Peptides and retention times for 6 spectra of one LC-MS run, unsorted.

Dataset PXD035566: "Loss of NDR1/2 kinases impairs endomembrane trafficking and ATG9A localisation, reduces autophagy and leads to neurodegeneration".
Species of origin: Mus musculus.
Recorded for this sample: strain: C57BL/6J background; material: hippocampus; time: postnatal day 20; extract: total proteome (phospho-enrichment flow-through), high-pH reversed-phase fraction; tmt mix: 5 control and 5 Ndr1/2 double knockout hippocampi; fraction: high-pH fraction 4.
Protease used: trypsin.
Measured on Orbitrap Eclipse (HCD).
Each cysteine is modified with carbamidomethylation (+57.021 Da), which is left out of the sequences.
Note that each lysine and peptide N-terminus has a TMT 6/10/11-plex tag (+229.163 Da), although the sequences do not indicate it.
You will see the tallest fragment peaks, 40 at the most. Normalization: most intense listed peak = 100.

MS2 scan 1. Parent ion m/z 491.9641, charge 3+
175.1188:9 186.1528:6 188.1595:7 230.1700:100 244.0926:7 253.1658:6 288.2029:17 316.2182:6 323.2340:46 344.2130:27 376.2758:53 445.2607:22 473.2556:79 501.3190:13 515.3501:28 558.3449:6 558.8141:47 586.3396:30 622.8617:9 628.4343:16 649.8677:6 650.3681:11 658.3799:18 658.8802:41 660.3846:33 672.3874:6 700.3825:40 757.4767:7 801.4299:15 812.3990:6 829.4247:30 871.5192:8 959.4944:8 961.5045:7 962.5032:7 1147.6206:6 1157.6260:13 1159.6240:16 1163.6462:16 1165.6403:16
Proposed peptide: NELNELRK [confident]
Assigned peaks:
175.1188 9 none
186.1528 6 none
188.1595 7 none
230.1700 100 intact tag
244.0926 7 internal NE
253.1658 6 none
288.2029 17 none
316.2182 6 a1
323.2340 46 y3(2+)
344.2130 27 b1
376.2758 53 y1
445.2607 22 a2
473.2556 79 b2
501.3190 13 y6(2+)
515.3501 28 y2-NH3
558.3449 6 a3
558.8141 47 none
586.3396 30 b3
622.8617 9 none
628.4343 16 y3-NH3
649.8677 6 none
650.3681 11 none
658.3799 18 none
658.8802 41 none
660.3846 33 none
672.3874 6 a4
700.3825 40 b4
757.4767 7 y4-NH3
801.4299 15 a5
812.3990 6 b5-NH3
829.4247 30 b5
871.5192 8 y5-NH3
959.4944 8 none
961.5045 7 none
962.5032 7 none
1147.6206 6 none
1157.6260 13 none
1159.6240 16 none
1163.6462 16 none
1165.6403 16 none
Retention time: 49.6 min

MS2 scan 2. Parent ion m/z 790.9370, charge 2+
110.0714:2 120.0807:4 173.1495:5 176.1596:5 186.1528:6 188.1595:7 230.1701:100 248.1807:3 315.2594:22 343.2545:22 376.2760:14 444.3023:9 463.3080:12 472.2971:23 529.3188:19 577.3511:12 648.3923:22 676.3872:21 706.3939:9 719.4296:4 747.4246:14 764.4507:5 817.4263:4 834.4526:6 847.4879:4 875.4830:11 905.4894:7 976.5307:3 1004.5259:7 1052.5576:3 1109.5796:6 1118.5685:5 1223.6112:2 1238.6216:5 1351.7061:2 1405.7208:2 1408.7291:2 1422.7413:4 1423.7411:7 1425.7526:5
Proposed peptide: LEGFAQENSK [confident]
Assigned peaks:
110.0714 2 none
120.0807 4 immonium F
173.1495 5 none
176.1596 5 none
186.1528 6 none
188.1595 7 none
230.1701 100 intact tag
248.1807 3 none
315.2594 22 a1
343.2545 22 b1
376.2760 14 y1
444.3023 9 a2
463.3080 12 y2
472.2971 23 b2
529.3188 19 b3
577.3511 12 y3
648.3923 22 a4
676.3872 21 b4
706.3939 9 y4
719.4296 4 a5
747.4246 14 b5
764.4507 5 none
817.4263 4 y5-NH3
834.4526 6 y5
847.4879 4 a6
875.4830 11 b6
905.4894 7 y6
976.5307 3 a7
1004.5259 7 b7
1052.5576 3 y7
1109.5796 6 y8
1118.5685 5 b8
1223.6112 2 none
1238.6216 5 y9
1351.7061 2 none
1405.7208 2 none
1408.7291 2 none
1422.7413 4 none
1423.7411 7 none
1425.7526 5 none
Retention time: 72.0 min

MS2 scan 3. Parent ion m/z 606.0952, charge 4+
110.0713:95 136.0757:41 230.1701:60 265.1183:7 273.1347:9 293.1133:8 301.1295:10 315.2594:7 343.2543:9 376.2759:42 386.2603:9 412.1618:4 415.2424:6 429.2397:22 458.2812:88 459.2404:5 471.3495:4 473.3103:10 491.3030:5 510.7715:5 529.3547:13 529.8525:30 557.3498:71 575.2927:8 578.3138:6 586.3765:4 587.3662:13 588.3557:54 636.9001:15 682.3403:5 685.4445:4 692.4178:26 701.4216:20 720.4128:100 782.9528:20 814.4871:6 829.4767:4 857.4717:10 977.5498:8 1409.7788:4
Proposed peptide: IDVYHYEVDIKPDK [confident]
Assigned peaks:
110.0713 95 immonium H
136.0757 41 immonium Y
230.1701 60 intact tag
265.1183 7 internal YE-CO
273.1347 9 internal YH-CO
293.1133 8 internal YE
301.1295 10 internal YH
315.2594 7 a1
343.2543 9 b1
376.2759 42 y1
386.2603 9 none
412.1618 4 none
415.2424 6 none
429.2397 22 b5(2+)
458.2812 88 b2
459.2404 5 none
471.3495 4 internal IK
473.3103 10 y4(2+)
491.3030 5 y2
510.7715 5 b6(2+)
529.3547 13 a3
529.8525 30 y5(2+)
557.3498 71 b3
575.2927 8 b7(2+)
578.3138 6 none
586.3765 4 internal DIK
587.3662 13 y6(2+)
588.3557 54 y3
636.9001 15 y7(2+)
682.3403 5 b9(2+)
685.4445 4 internal VDIK
692.4178 26 y8-H2O(2+)
701.4216 20 y8(2+)
720.4128 100 b4
782.9528 20 y9(2+)
814.4871 6 none
829.4767 4 a5
857.4717 10 b5
977.5498 8 none
1409.7788 4 none
Retention time: 93.3 min

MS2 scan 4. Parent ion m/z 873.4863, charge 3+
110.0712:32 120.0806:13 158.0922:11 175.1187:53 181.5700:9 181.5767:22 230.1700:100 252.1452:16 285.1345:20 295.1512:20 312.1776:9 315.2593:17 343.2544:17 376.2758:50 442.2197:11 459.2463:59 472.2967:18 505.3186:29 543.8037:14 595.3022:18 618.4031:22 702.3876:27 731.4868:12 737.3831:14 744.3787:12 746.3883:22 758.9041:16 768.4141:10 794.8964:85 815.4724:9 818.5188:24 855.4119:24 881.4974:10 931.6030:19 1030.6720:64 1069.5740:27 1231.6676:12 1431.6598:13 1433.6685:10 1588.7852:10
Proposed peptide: IETELRDICNDVLSLLEK [confident]
Assigned peaks:
110.0712 32 none
120.0806 13 none
158.0922 11 none
175.1187 53 none
181.5700 9 none
181.5767 22 none
230.1700 100 intact tag
252.1452 16 none
285.1345 20 none
295.1512 20 none
312.1776 9 none
315.2593 17 a1
343.2544 17 b1
376.2758 50 y1
442.2197 11 none
459.2463 59 none
472.2967 18 b2
505.3186 29 y2
543.8037 14 b7(2+)
595.3022 18 none
618.4031 22 y3
702.3876 27 b4
731.4868 12 y4
737.3831 14 b10(2+)
744.3787 12 none
746.3883 22 none
758.9041 16 none
768.4141 10 none
794.8964 85 b11(2+)
815.4724 9 b5
818.5188 24 y5
855.4119 24 none
881.4974 10 none
931.6030 19 y6
1030.6720 64 y7
1069.5740 27 b7-NH3
1231.6676 12 none
1431.6598 13 none
1433.6685 10 none
1588.7852 10 b11
Retention time: 162.0 min

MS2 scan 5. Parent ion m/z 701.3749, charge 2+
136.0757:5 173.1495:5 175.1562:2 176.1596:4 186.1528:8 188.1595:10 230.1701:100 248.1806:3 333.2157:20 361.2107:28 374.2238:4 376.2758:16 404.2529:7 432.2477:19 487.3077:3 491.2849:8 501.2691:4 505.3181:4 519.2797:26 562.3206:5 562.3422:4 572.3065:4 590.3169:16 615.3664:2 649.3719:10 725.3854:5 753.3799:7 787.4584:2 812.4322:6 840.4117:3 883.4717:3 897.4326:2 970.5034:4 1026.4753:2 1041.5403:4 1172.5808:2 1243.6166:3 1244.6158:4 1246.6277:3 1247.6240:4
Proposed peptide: MASAYSGEK [confident]
Assigned peaks:
136.0757 5 immonium Y
173.1495 5 none
175.1562 2 none
176.1596 4 none
186.1528 8 none
188.1595 10 none
230.1701 100 intact tag
248.1806 3 none
333.2157 20 a1
361.2107 28 b1
374.2238 4 none
376.2758 16 y1
404.2529 7 a2
432.2477 19 b2
487.3077 3 y2-H2O
491.2849 8 a3
501.2691 4 b3-H2O
505.3181 4 y2
519.2797 26 b3
562.3206 5 a4
562.3422 4 y3
572.3065 4 b4-H2O
590.3169 16 b4
615.3664 2 none
649.3719 10 y4
725.3854 5 a5
753.3799 7 b5
787.4584 2 none
812.4322 6 y5
840.4117 3 b6
883.4717 3 y6
897.4326 2 b7
970.5034 4 y7
1026.4753 2 b8
1041.5403 4 y8
1172.5808 2 none
1243.6166 3 none
1244.6158 4 none
1246.6277 3 none
1247.6240 4 none
Retention time: 47.6 min

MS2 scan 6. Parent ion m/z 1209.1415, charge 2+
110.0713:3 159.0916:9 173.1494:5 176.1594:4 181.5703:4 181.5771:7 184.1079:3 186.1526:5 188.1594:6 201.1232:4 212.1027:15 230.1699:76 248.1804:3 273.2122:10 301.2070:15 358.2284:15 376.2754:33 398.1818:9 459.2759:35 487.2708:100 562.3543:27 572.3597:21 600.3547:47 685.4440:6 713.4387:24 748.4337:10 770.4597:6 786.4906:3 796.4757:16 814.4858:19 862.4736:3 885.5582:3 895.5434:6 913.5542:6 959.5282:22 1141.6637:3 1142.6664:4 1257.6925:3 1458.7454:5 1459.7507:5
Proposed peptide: AGEIITVLDDSDPNWWK [confident]
Assigned peaks:
110.0713 3 none
159.0916 9 immonium W
173.1494 5 none
176.1594 4 none
181.5703 4 none
181.5771 7 none
184.1079 3 internal PN-CO
186.1526 5 none
188.1594 6 none
201.1232 4 internal TV
212.1027 15 internal PN
230.1699 76 intact tag
248.1804 3 none
273.2122 10 a1
301.2070 15 b1
358.2284 15 b2
376.2754 33 y1
398.1818 9 internal PNW
459.2759 35 a3
487.2708 100 b3
562.3543 27 y2
572.3597 21 a4
600.3547 47 b4
685.4440 6 a5
713.4387 24 b5
748.4337 10 y3
770.4597 6 none
786.4906 3 a6
796.4757 16 b6-H2O
814.4858 19 b6
862.4736 3 y4
885.5582 3 a7
895.5434 6 b7-H2O
913.5542 6 b7
959.5282 22 y5
1141.6637 3 b9
1142.6664 4 b9 iso1
1257.6925 3 none
1458.7454 5 b12
1459.7507 5 b12 iso1
Retention time: 160.3 min